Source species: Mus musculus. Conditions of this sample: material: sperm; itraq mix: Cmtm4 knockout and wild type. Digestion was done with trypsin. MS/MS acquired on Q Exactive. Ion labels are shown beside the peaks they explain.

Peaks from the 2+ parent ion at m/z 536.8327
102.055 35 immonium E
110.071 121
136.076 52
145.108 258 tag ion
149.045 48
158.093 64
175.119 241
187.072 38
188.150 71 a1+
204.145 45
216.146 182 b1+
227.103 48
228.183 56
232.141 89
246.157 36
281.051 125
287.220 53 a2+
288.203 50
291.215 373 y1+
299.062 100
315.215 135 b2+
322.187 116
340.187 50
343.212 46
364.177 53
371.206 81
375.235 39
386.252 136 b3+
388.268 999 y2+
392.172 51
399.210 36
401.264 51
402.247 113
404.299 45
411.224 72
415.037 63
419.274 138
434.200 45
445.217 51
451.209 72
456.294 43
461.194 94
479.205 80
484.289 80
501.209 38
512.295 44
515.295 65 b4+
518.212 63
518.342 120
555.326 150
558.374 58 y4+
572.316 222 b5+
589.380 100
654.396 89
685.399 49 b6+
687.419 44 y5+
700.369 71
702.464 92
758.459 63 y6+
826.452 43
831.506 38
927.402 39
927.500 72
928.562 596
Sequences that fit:
- (+144.10)-AVAEGIPK(+144.10)	probable, 95%
Mods: an iTRAQ 4-plex tag on the N-terminus and an iTRAQ 4-plex tag on K8
Formula: C43[13C]6H85N11[15N]2O13
Monoisotopic mass: 1071.6532 Da
Bond coverage: 7 of 7
Measured neutral mass: 1071.651 Da